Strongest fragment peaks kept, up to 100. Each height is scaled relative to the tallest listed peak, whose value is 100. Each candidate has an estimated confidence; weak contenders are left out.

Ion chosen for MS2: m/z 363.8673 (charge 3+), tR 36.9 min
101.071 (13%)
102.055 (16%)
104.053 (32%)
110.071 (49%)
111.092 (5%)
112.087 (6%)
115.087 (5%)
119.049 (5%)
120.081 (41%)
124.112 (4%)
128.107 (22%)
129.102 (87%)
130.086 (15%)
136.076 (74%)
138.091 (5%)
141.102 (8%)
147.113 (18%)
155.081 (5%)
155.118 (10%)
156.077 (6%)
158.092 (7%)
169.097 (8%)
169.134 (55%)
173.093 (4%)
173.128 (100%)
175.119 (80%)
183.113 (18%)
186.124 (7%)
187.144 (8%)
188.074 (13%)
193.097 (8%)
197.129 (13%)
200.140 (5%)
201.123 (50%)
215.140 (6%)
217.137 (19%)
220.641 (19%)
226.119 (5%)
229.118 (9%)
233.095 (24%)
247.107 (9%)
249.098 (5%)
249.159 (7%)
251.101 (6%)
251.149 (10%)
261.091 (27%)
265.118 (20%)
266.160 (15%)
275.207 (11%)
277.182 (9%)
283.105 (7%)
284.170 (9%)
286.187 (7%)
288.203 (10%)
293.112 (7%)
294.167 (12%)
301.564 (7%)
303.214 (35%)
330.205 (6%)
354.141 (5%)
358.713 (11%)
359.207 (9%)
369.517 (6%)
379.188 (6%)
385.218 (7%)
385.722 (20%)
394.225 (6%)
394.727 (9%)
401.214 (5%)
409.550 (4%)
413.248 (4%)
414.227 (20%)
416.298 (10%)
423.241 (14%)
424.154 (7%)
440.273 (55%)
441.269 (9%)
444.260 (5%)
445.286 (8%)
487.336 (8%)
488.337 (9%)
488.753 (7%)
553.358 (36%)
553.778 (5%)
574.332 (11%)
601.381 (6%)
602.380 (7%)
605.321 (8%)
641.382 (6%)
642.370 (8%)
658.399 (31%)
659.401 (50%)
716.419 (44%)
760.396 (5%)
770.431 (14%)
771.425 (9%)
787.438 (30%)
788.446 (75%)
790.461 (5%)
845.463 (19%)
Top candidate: LMEYIHKR (almost certain, 99%)
Formula: C49H80N14O12S; Calculated mass: 1088.5801 Da; Precursor mass error: -0.0 ppm; Intensity explained: 32%; Bonds covered: 7 of 7; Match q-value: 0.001; Protein match: Ribosomal protein L19 (DPMN_022613, A0A9D4NQE4); Position in protein: 138-145; Precursor neutral mass: 1088.580 Da; Cleavage: one end was not made by the enzyme; Order not shown by the fragments: none
Ions assigned: 102.055 is imm E; 104.053 is imm M; 110.071 is imm H; 112.087 is imm R-NH3; 136.076 is imm Y; 158.092 is y(1)-NH3; 175.119 is y(1); 217.137 is a(2); 220.641 is y(3)^2; 277.182 is y(4)^2; 286.187 is y(2)-NH3; 303.214 is y(2); 358.713 is y(5)^2; 414.227 is y(6)-H2O^2; 424.154 is internal MEY; 440.273 is y(3); 488.753 is y(7)^2; 553.358 is y(4); 716.419 is y(5); 845.463 is y(6)

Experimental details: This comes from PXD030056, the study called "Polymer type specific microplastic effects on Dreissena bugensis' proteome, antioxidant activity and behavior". In terms of species, the sample is from Dreissena rostriformis bugensis. Recorded for this sample: material: digestive gland. Protein cleavage by trypsin. Instrument = Q Exactive HF-X.